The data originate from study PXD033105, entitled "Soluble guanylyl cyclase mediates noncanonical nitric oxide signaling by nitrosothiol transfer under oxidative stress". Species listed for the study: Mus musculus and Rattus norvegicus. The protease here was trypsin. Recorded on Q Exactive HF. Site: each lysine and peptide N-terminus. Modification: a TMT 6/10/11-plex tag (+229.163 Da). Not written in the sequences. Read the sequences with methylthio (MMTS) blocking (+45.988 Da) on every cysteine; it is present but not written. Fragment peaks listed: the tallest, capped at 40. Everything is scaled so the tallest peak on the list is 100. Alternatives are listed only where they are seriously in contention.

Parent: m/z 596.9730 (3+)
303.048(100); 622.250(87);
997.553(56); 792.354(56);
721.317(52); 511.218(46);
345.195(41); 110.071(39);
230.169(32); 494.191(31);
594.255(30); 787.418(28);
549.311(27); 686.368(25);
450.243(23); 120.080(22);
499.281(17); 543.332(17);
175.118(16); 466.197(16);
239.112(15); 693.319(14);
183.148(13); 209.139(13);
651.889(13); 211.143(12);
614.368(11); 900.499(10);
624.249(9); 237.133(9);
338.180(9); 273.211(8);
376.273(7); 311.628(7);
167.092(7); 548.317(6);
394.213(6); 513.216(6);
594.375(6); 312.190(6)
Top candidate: DCQVAPLTHVFQR (prob. 99%)
PTMs: only the fixed ones | Molecular formula: C75[13C]4H126N21[15N]O21S2 | Calculated mass: 1787.9014 Da | Matched intensity: 75% | Bond coverage: 11 of 12 | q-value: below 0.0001 | Precursor neutral mass: 1787.897 Da
Peak labels:
mz,ion
622.250,b3
997.553,y8
792.354,b5
721.317,b4
345.195,b1
110.071,imm(H)
230.169,cleaved tag
494.191,b2
594.255,a3
787.418,y6
549.311,y4
686.368,y5
450.243,y3
120.080,imm(F)
499.281,y8++
175.118,y1
466.197,a2
239.112,internal-TH
693.319,a4
183.148,internal-PL-CO
209.139,internal-HV-CO
211.143,internal-PL
900.499,y7
237.133,internal-HV
338.180,internal-THV
548.317,internal-PLTHV
394.213,y6++
312.190,internal-PLT